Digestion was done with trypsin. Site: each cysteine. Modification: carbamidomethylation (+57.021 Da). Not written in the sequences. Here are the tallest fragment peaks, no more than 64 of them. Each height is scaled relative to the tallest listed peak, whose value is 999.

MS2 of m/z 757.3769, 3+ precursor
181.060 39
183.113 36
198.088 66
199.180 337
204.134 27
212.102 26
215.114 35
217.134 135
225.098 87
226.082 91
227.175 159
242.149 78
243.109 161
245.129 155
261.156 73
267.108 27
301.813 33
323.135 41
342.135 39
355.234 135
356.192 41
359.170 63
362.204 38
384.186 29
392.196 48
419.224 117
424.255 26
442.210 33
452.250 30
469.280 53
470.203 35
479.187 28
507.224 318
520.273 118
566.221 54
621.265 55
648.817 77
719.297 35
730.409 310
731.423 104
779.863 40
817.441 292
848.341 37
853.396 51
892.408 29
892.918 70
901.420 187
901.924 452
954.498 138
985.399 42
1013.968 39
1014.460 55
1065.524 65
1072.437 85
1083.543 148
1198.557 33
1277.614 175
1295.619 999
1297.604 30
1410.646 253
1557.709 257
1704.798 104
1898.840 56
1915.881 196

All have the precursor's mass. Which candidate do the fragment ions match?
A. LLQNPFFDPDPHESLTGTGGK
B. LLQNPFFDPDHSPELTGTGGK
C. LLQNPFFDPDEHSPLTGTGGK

C, namely LLQNPFFDPDEHSPLTGTGGK.

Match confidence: firm
Peak labels: 1295.619 -> y13 | 199.180 -> a2 | 507.224 -> int PFFD | 730.409 -> y8 | 817.441 -> y9 | 1557.709 -> y15 | 1410.646 -> y14 | 1915.881 -> y18 | 901.420 -> y17++ | 1277.614 -> y13-H2O | 243.109 -> int QN | 227.175 -> b2 | 245.129 -> int PF | 1083.543 -> y11 | 954.498 -> y10 | 355.234 -> b3 | 217.134 -> int PF-CO | 520.273 -> y6 | 419.224 -> y5 | 1704.798 -> y16 | 225.098 -> int HS | 242.149 -> int LQ | 261.156 -> y3 | 1065.524 -> y11-H2O | 359.170 -> int NPF | 1898.840 -> y18-NH3 | 566.221 -> int PDEHS | 469.280 -> b4 | 392.196 -> int PFF | 356.192 -> int LQN | 1013.968 -> y19-NH3++ | 362.204 -> y4 | 215.114 -> int QN-CO | 452.250 -> b4-NH3 | 479.187 -> int PDEH | 267.108 -> int EH | 204.134 -> y2 | 212.102 -> int NP